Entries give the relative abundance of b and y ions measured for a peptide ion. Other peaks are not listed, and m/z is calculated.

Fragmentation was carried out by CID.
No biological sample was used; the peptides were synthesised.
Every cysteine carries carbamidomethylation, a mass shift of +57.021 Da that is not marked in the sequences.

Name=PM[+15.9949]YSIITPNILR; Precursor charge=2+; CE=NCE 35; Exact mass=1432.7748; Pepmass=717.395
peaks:
245.0954;17.1 b2
288.2030;5.7 y2
408.1588;25.7 b3
495.1908;14.3 b4
513.8190;2.9 y9^2
515.3300;11.4 y4
595.3506;11.4 y10^2
608.2748;28.6 b5
612.3828;77.1 y5
822.4066;14.3 b7
826.5145;100.0 y7
919.4594;5.7 b8
939.5986;28.6 y8
1026.6306;31.4 y9
1033.5023;5.7 b9
1146.5863;5.7 b10
1189.6940;48.6 y10

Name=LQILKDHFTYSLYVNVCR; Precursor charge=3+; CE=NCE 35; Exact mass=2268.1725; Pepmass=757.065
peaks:
242.1499;19.0 b2
335.1496;8.0 y2
355.2340;13.0 b3
356.2236;2.0 b6^2
405.7000;2.0 y6^2
424.7531;2.0 b7^2
434.2180;7.0 y3
468.3181;5.0 b4
498.2873;7.0 b8^2
505.7580;1.0 y8^2
548.2609;58.0 y4
548.8111;23.0 b9^2
587.2897;2.0 y9^2
596.4130;2.0 b5
630.3428;24.0 b10^2
637.8135;2.0 y10^2
647.3293;70.0 y5
673.8588;25.0 b11^2
711.4399;5.0 b6
730.4008;69.0 b12^2
779.8772;5.0 y12^2
810.3927;100.0 y6
811.9325;71.0 b13^2
837.3907;6.0 y13^2
848.4988;9.0 b7
861.4667;41.0 b14^2
901.4382;6.0 y14^2
918.4882;12.0 b15^2
923.4767;25.0 y7
957.9802;20.0 y15^2
968.0223;16.0 b16^2
995.5673;5.0 b8
1010.5088;33.0 y8
1014.5222;44.0 y16^2
1048.0377;4.0 b17^2
1078.5515;2.0 y17^2
1096.6150;2.0 b9
1173.5721;15.0 y9
1259.6783;3.0 b10
1274.6198;9.0 y10

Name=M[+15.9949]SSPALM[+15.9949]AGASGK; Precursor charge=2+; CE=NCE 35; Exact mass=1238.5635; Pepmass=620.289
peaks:
204.1343;2.0 y2
235.0747;26.0 b2
291.1663;7.0 y3
322.1067;10.0 b3
362.2034;2.0 y4
419.2249;7.0 y5
459.7393;17.0 y10^2
490.2620;15.0 y6
503.2553;16.0 y11^2
603.2807;6.0 b6
637.2974;17.0 y7
750.3161;18.0 b7
821.3532;7.0 b8
878.3746;1.0 b9
918.4713;100.0 y10
949.4117;5.0 b10
1005.5034;17.0 y11
1036.4438;3.0 b11
1092.5354;2.0 y12
1093.4652;2.0 b12

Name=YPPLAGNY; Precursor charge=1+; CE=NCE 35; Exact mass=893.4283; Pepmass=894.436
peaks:
261.1234;2.0 b2
296.1241;1.0 y2
358.1761;4.0 b3
424.1827;6.0 y4
471.2602;26.0 b4
537.2667;2.0 y5
542.2973;57.0 b5
599.3188;28.0 b6
634.3195;100.0 y6
713.3617;54.0 b7
731.3723;73.0 y7

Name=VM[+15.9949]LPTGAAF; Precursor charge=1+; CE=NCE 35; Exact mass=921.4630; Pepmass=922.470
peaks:
360.1952;1.0 b3
558.2956;4.0 b5
563.2824;73.0 y6
615.3171;7.0 b6
676.3665;50.0 y7
686.3542;60.0 b7
757.3913;100.0 b8
823.4019;2.0 y8

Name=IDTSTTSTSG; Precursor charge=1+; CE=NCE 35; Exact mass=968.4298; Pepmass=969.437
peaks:
330.1660;4.7 b3
417.1980;7.0 b4
452.1987;16.3 y5
518.2457;14.0 b5
553.2464;16.3 y6
619.2933;48.8 b6
640.2784;23.3 y7
706.3254;55.8 b7
741.3261;27.9 y8
807.3730;100.0 b8
856.3530;2.3 y9
894.4051;100.0 b9

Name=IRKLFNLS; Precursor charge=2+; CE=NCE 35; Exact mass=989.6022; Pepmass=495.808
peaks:
219.1339;6.3 y2
270.1924;15.2 b2
329.7236;3.8 b5^2
333.1768;1.3 y3
361.2158;3.8 y6^2
386.7451;12.7 b6^2
398.2874;12.7 b3
439.2664;5.1 y7^2
443.2871;100.0 b7^2
480.2453;3.8 y4
511.3715;15.2 b4
593.3293;1.3 y5
658.4399;29.1 b5
721.4243;17.7 y6
772.4828;27.9 b6
885.5669;2.5 b7

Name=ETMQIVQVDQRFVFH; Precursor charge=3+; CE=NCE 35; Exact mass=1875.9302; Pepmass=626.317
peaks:
303.1452;3.0 y2
353.1952;1.0 y5^2
402.2136;1.0 y3
417.2245;12.0 y6^2
474.7379;33.0 y7^2
524.2722;38.0 y8^2
588.3015;80.0 y9^2
603.2807;4.0 b5
637.8356;100.0 y10^2
694.3777;55.0 y11^2
702.3491;1.0 b6
758.4070;36.0 y12^2
823.9272;25.0 y13^2
833.4417;3.0 y6
861.4376;1.0 b14^2
874.4510;1.0 y14^2

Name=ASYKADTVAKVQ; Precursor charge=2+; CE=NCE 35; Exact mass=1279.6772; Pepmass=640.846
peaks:
246.1448;19.0 y2
322.1397;1.0 b3
369.1768;3.0 b7^2
374.2398;17.0 y3
416.2322;2.0 y8^2
418.7111;1.0 b8^2
445.2769;26.0 y4
450.2347;9.0 b4
454.2296;2.0 b9^2
480.2797;27.0 y9^2
518.2771;14.0 b10^2
521.2719;19.0 b5
544.3453;13.0 y5
561.8113;26.0 y10^2
567.8113;100.0 b11^2
605.3273;14.0 y11^2
645.3930;5.0 y6
737.3464;7.0 b7
760.4199;34.0 y7
831.4570;56.0 y8
836.4149;30.0 b8
907.4520;43.0 b9
959.5520;7.0 y9
1035.5470;53.0 b10
1122.6154;1.0 y10
1134.6154;22.0 b11